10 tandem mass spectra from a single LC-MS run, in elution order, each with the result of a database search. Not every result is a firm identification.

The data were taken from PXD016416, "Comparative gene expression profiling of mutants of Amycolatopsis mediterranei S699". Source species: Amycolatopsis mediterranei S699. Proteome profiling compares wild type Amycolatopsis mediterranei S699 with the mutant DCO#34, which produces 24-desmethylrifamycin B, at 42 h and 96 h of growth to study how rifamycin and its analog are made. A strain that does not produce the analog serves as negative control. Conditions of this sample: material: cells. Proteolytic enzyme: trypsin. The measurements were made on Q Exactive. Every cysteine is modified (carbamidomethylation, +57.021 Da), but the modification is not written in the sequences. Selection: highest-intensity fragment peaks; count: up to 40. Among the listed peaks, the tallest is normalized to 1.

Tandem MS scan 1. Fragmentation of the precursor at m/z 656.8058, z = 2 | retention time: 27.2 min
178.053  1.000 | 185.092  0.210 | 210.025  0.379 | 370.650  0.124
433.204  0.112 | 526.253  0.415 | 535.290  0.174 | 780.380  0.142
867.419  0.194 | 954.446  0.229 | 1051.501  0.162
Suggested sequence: SSSPSSSGTPSFGK
Chance of being right: 90%
Formula: C54H85N15O23
Explained intensity: 52%
Order not shown by the fragments: S7-T9, P10-K14
Peak labels: 185.092 SP internal, 433.204 TPSF internal, 526.253 y11(2+), 535.290 y5, 780.380 y8, 867.419 y9, 954.446 y10, 1051.501 y11

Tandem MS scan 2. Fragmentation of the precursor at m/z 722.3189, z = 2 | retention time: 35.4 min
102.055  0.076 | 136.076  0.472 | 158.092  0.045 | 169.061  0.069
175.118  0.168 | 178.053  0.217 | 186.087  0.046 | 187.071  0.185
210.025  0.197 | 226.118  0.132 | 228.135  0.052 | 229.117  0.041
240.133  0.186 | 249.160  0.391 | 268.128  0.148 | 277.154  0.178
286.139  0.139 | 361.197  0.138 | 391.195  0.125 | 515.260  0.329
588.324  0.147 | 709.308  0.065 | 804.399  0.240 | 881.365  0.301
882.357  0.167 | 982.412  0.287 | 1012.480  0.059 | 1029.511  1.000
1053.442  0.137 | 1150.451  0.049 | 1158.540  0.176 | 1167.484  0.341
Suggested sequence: YLNATGDEEFER
Chance of being right: 90%
Formula: C62H90N16O24
Explained intensity: 43%
Order not shown by the fragments: Y1-L2, G6-D7, E8-E11
Peak labels: 102.055 imm. E, 136.076 imm. Y, 158.092 y1-NH3, 175.118 y1, 186.087 NA internal, 228.135 LN internal, 249.160 a2, 277.154 b2, 391.195 b3, 709.308 y5, 881.365 y7, 982.412 y8, 1053.442 y9, 1150.451 y10-NH3, 1167.484 y10
Another precursor seems to contribute: EGVEPQSEQVWR (2+, m/z 722.35): 187.071 b2, 286.139 b3, 361.197 y2, 588.324 y4, 804.399 y6, 1029.511 y8, 1158.540 y9

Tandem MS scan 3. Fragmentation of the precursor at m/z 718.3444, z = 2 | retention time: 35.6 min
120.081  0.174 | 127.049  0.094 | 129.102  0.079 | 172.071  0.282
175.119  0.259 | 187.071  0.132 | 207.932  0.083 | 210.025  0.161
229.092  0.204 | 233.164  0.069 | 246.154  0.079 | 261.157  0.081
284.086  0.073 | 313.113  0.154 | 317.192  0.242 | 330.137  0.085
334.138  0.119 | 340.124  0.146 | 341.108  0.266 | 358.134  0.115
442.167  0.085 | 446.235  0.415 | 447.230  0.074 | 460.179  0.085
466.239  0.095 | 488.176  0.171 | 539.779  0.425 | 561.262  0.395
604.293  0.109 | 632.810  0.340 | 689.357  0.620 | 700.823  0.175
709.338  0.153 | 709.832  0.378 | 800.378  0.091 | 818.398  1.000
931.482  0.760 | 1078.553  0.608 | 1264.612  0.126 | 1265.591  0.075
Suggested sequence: GNGEFLEKDEAAR
Chance of being right: 99%
Formula: C60H94N18O23
Explained intensity: 85%
Order not shown by the fragments: G1-N2
Peak labels: 120.081 imm. F, 172.071 b2, 175.119 y1, 187.071 GE internal, 229.092 b3, 233.164 FL-CO internal, 246.154 y2, 261.157 FL internal, 317.192 y3, 330.137 a4, 334.138 GEF internal, 340.124 b4-H2O, 341.108 b4-NH3, 358.134 b4, 446.235 y4, 488.176 b5-NH3, 539.779 y9(2+), 561.262 y5, 604.293 y10(2+), 632.810 y11(2+), 689.357 y6, 709.338 p-H2O(2+), 709.832 p-NH3(2+), 818.398 y7, 931.482 y8, 1078.553 y9, 1264.612 y11

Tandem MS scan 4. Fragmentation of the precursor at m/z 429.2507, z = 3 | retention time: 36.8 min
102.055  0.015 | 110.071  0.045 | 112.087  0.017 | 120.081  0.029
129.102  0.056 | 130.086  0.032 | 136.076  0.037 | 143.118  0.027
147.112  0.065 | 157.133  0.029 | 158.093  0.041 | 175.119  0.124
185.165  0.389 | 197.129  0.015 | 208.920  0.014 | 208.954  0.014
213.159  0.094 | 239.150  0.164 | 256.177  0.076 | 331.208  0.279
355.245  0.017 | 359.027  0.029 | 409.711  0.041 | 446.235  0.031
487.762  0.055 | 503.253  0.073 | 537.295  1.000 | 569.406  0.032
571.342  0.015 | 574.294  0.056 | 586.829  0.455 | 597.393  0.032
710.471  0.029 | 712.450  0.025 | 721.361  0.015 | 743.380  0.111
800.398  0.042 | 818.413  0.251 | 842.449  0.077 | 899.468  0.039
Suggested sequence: LVVRPFAGDGVR
Chance of being right: 99%
Formula: C58H96N18O15
Explained intensity: 78%
Order not shown by the fragments: G10-V11
Peak labels: 112.087 imm. R-NH3, 120.081 imm. F, 158.093 y1-NH3, 175.119 y1, 185.165 a2, 213.159 b2, 256.177 y2-H2O, 331.208 y3, 355.245 VVR internal, 409.711 y8(2+), 446.235 y4, 487.762 y9(2+), 503.253 y5, 537.295 y10(2+), 574.294 y6, 586.829 y11(2+), 712.450 b6, 721.361 y7, 800.398 y8-H2O, 818.413 y8

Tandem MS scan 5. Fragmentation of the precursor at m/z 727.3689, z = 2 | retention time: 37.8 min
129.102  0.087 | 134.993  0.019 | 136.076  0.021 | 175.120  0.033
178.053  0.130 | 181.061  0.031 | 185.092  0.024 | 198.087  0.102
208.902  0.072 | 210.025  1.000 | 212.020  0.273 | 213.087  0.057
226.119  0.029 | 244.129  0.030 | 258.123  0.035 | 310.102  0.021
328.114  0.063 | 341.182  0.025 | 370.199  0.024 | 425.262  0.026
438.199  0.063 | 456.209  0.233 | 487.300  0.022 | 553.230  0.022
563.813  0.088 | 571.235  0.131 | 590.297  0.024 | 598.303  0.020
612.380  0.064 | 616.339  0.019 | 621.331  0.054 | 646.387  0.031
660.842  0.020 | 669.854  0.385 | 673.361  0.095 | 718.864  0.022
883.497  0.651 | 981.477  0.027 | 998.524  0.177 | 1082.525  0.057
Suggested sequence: DPDKDPLGELAQR
Chance of being right: 99%
Formula: C61H100N18O23
Explained intensity: 51%
Order not shown by the fragments: P6-L7, L10-Q12
Peak labels: 175.120 y1, 185.092 a2, 213.087 b2, 244.129 DK internal, 310.102 b3-H2O, 328.114 b3, 341.182 PDK internal, 438.199 b4-H2O, 456.209 b4, 487.300 y4, 553.230 b5-H2O, 563.813 y10(2+), 571.235 b5, 616.339 y5, 621.331 y11(2+), 660.842 y12-H2O(2+), 669.854 y12(2+), 673.361 y6, 883.497 y8, 998.524 y9

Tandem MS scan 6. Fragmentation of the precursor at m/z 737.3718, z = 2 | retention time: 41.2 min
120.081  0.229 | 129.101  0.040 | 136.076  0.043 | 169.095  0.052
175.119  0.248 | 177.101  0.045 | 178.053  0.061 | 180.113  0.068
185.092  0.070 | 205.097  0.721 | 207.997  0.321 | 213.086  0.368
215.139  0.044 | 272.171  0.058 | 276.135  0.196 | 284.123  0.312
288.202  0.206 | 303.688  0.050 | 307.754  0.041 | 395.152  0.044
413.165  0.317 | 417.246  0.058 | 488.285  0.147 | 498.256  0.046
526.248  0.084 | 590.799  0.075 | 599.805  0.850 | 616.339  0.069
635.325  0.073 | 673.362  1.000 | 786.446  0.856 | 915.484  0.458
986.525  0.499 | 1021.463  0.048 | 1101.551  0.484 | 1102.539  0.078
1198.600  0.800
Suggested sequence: FGAPDAELGQAELR
Chance of being right: 99%
Formula: C64H100N18O22
Explained intensity: 89%
Order not shown by the fragments: F1-G2
Peak labels: 120.081 imm. F, 175.119 y1, 177.101 a2, 185.092 PD-CO internal, 205.097 b2, 213.086 PD internal, 276.135 b3, 284.123 APD internal, 288.202 y2, 413.165 PDAE internal, 417.246 y3, 488.285 y4, 526.248 PDAEL internal, 590.799 y11-H2O(2+), 599.805 y11(2+), 616.339 y5, 635.325 y12(2+), 673.362 y6, 786.446 y7, 915.484 y8, 986.525 y9, 1101.551 y10, 1198.600 y11

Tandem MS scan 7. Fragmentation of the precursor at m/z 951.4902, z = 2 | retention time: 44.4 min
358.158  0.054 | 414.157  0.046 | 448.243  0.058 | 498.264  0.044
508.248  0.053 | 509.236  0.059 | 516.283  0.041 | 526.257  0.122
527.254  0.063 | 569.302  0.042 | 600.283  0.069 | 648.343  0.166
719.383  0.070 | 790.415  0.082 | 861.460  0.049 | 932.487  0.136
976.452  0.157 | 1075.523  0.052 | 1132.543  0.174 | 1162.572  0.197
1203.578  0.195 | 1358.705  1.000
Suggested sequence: NGTTGLPVTEAAAAPFTAGR
Chance of being right: 90%
Formula: C82H132N24O28
Explained intensity: 66%
Order not shown by the fragments: N1-L6, P7-V8, T9-E10, P15-R20
Peak labels: 414.157 b5-NH3, 526.257 b6-H2O, 527.254 b6-NH3, 648.343 y6, 719.383 y7, 790.415 y8, 861.460 y9, 932.487 y10, 1162.572 y12, 1358.705 y14

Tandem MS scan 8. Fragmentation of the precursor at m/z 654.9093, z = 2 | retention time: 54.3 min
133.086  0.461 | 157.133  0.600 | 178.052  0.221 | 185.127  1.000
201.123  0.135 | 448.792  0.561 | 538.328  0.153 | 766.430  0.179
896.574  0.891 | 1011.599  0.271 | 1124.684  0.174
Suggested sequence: LAIDPDLVLLVK
Chance of being right: 90%
Formula: C62H109N13O17
Explained intensity: 75%
Order not shown by the fragments: L1-A2, P5-K12
Peak labels: 157.133 a2, 185.127 b2, 448.792 y8(2+), 896.574 y8, 1011.599 y9, 1124.684 y10

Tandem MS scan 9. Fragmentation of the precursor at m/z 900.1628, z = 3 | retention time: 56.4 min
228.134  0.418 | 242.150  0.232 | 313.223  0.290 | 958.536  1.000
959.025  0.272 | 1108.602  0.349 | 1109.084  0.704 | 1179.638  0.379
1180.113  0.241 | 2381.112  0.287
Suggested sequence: VAGIAAGGADPAALAAQAIAHGVEAVAVTR
Chance of being right: 60%
Close rivals: something else (prob. 40%)
Peak labels: 228.134 b3, 242.150 AGI internal, 958.536 y20(2+), 1108.602 y24(2+), 1179.638 y26(2+)

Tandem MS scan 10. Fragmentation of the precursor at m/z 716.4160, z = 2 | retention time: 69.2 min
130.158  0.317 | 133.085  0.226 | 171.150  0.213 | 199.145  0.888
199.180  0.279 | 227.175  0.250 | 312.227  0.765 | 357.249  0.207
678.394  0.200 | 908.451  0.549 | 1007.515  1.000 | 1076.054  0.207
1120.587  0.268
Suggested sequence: VVILVDDVLFSGR
Chance of being right: 90%
Formula: C66H110N16O19
Explained intensity: 82%
Order not shown by the fragments: V8-R13
Peak labels: 171.150 a2, 199.145 b2, 199.180 IL-CO internal, 227.175 IL internal, 312.227 b3, 678.394 y6, 908.451 y8, 1007.515 y9, 1120.587 y10